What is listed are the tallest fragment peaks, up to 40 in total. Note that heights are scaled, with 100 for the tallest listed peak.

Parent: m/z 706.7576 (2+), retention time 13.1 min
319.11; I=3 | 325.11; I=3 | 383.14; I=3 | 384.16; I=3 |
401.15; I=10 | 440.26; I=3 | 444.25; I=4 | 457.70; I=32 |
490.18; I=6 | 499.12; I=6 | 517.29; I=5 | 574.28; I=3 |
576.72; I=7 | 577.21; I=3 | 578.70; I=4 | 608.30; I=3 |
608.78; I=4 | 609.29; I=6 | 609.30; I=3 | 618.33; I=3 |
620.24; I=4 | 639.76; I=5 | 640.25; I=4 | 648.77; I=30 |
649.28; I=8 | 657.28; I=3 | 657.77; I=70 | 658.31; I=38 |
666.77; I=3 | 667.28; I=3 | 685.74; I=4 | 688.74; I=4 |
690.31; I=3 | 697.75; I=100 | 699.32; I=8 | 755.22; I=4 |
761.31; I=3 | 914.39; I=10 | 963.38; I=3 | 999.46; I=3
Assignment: EMGT[Phospho]PGY[Phospho]RGER
Posterior probability: 0.90
Chemical formula: C51H83N17O24P2S | Bond coverage: 3 of 10 | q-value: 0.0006 | Protein match: Ribosomal protein uL30-like (RPL7L1, Q6DKI1) | Location: 236-246 | Protein's organism: Homo sapiens
Assignments:
401.15,b4-H3PO4
457.70,y7²⁺
499.12,b4
517.29,y4
576.72,y9²⁺
657.77,precursor-H3PO4²⁺
697.75,precursor-H2O²⁺
914.39,y7

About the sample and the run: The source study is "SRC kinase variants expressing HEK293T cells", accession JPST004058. Source organism: Homo sapiens. Conditions of this sample: strain: HEK293T; material: cell lysate; extract: TiO2 phosphopeptide enrichment. The digesting enzyme was trypsin.